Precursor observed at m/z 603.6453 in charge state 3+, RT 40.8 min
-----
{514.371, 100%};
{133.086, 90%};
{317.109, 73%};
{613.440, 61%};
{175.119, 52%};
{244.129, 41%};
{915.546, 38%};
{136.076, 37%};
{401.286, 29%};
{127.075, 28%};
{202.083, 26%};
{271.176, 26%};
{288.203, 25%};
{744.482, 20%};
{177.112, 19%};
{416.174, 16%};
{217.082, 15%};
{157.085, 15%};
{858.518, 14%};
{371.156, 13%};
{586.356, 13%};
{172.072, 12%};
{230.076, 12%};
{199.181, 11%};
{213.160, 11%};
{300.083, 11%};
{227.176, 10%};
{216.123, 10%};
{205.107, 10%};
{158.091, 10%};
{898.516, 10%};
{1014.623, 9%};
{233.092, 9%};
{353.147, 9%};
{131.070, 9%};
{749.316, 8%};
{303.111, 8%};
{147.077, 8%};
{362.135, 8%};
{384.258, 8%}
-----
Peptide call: SNDVYSEVGNMVLILR, 0.99
PTMs: none | Share of listed intensity explained: 69% | Cleavages seen: 12 of 15 | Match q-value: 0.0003 | Protein: Vesicle-fusing ATPase (PF3D7_0303000, O77313) | Location: 37-52 | Measured neutral mass: 1807.914 Da
Assignments:
136.076	immonium Y
158.091	y1-NH3+
172.072	internal GN
175.119	y1+
199.181	internal LI-CO
202.083	b2+
213.160	internal VL
217.082	internal SE
227.176	internal LI
230.076	internal ND
271.176	y2-NH3+
288.203	y2+
300.083	b3-NH3+
303.111	internal GNM
317.109	b3+
384.258	y3-NH3+
401.286	y3+
416.174	b4+
514.371	y4+
613.440	y5+
744.482	y6+
858.518	y7+
898.516	y8-NH3+
915.546	y8+
1014.623	y9+

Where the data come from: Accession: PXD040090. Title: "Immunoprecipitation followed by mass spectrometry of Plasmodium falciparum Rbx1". Sample origin: Plasmodium falciparum 3D7. The sample: genotype: episomal PfRbx1-myc expression; treatment: Myc-Trap immunoprecipitation; extract: anti-Myc immunoprecipitate eluate. The proteins were cleaved with trypsin. Instrument: Q Exactive HF (fragmentation by HCD).